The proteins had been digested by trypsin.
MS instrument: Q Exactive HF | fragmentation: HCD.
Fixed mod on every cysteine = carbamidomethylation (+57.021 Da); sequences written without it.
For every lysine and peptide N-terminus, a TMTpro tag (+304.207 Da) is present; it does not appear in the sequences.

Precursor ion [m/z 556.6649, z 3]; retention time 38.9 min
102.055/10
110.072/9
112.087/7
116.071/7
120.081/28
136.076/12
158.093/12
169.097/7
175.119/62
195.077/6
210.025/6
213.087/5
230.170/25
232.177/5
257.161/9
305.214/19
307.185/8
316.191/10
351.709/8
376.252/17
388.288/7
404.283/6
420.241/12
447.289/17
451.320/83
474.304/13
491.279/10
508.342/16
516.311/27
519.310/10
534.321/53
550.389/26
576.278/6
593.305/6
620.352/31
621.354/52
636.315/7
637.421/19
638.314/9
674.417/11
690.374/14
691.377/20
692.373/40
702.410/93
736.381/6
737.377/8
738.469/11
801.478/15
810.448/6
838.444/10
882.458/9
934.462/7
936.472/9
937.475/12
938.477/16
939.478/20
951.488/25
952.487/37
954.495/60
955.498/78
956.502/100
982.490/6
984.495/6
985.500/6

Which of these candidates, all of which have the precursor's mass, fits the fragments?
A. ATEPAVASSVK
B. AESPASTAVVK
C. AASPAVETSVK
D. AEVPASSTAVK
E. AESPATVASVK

C, i.e. AASPAVETSVK.

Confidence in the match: almost certain
Annotated peaks: b5 at 702.410; y1 at 451.320; b3 at 534.321; b3-H2O at 516.311; y2 at 550.389; intact tag at 305.214; y3 at 637.421; b1 at 376.252; b2 at 447.289; b6 at 801.478; y4 at 738.469; a5 at 674.417; immonium E at 102.055; y7²⁺ at 519.310